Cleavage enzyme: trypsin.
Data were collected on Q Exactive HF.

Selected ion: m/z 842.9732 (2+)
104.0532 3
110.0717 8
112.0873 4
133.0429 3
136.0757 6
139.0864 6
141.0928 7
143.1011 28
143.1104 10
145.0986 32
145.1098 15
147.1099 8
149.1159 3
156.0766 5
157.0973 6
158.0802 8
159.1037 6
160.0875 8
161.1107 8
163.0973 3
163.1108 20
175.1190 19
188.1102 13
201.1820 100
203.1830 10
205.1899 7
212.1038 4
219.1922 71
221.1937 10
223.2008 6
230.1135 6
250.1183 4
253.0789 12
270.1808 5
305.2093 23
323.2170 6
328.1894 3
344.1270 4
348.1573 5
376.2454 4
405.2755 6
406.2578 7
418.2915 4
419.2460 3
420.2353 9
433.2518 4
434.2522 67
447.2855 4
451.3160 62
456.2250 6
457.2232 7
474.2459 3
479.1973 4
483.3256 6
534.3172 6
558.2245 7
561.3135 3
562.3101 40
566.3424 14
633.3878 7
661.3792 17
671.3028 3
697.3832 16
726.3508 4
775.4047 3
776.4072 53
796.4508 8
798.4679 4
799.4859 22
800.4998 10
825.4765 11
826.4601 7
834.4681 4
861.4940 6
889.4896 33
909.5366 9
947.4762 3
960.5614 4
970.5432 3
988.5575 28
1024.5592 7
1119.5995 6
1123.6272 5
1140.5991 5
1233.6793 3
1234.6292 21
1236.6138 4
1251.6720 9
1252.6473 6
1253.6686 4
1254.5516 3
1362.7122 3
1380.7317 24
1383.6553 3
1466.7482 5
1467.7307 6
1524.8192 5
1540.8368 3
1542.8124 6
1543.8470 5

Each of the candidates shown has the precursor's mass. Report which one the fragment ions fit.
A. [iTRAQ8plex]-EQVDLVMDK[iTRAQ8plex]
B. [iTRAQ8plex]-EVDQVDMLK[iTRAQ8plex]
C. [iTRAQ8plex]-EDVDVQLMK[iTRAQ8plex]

Candidate A.

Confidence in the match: 99%
Fragment assignments: 104.0532 is imm. M, 305.2093 is tag ion, 406.2578 is a1, 434.2522 is b1, 451.3160 is y1, 534.3172 is a2, 562.3101 is b2, 566.3424 is y2, 633.3878 is a3, 661.3792 is b3, 697.3832 is y3, 776.4072 is b4, 796.4508 is y4, 861.4940 is a5, 889.4896 is b5, 909.5366 is y5, 960.5614 is a6, 970.5432 is b6-H2O, 988.5575 is b6, 1024.5592 is y6, 1119.5995 is b7, 1123.6272 is y7, 1233.6793 is y8-H2O, 1234.6292 is b8